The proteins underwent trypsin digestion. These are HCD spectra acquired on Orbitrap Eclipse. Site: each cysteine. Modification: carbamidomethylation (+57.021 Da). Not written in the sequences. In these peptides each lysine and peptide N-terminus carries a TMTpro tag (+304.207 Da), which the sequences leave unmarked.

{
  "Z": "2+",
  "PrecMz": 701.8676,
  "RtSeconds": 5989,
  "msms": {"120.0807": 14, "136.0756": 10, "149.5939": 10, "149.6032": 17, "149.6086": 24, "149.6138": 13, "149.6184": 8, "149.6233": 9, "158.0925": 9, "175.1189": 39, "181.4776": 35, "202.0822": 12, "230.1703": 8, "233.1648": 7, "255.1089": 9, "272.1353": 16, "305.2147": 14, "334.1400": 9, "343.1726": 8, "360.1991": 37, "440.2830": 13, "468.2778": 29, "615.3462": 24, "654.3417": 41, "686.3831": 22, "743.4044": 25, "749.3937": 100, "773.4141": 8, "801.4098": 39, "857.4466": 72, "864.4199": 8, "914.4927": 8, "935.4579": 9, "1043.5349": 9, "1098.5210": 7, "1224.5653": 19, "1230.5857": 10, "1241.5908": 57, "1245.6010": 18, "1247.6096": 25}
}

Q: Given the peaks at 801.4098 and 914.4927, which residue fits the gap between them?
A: The spacing comes out at 113.0829. That corresponds to leucine or isoleucine (L/I), residue mass 113.0841.

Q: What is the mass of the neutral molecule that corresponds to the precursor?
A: 1401.721 Da, which is the difference m/z − 1.00728 multiplied by 2.

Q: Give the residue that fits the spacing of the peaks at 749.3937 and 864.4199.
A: The gap is 115.0262, which matches aspartate (D), residue mass 115.0269.

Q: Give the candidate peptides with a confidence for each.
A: {"YADFIEANR": "firm"}

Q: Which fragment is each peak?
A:
120.0807 → immonium F
136.0756 → immonium Y
158.0925 → y1-NH3
175.1189 → y1
272.1353 → y2-NH3
305.2147 → cleaved tag
334.1400 → internal ADF
343.1726 → y3-NH3
360.1991 → y3
440.2830 → a1
468.2778 → b1
654.3417 → b3
749.3937 → y6
773.4141 → a4
801.4098 → b4
864.4199 → y7
914.4927 → b5
935.4579 → y8
1043.5349 → b6